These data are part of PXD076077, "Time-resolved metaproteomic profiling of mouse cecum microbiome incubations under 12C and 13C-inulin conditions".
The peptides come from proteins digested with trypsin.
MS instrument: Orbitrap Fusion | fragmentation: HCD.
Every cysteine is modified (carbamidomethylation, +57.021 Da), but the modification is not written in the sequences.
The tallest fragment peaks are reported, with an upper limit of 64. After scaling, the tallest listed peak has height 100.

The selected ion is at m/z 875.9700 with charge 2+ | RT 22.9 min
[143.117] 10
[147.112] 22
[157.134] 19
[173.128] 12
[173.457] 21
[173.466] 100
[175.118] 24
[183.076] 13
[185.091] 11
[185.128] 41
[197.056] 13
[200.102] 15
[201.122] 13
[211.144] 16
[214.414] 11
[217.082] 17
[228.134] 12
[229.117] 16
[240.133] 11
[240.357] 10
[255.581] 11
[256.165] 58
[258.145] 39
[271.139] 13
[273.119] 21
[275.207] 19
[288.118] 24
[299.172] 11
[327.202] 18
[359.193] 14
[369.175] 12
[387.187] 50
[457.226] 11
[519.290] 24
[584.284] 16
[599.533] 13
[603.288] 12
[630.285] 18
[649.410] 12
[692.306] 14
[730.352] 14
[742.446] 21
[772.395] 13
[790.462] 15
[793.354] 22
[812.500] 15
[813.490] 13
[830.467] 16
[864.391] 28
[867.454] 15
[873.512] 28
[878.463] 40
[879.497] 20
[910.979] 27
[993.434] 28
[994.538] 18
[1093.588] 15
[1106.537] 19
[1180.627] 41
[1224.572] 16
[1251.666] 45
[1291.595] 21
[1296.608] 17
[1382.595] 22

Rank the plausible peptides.
TGVEIASVDHPAEGLKK (very strong)

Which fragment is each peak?
147.112 y1, 240.133 b3-H2O, 258.145 b3, 275.207 y2, 359.193 a4, 369.175 b4-H2O, 387.187 b4, 742.446 y7, 867.454 precursor-NH3 2+, 879.497 y8, 994.538 y9, 1093.588 y10, 1106.537 b11, 1180.627 y11, 1251.666 y12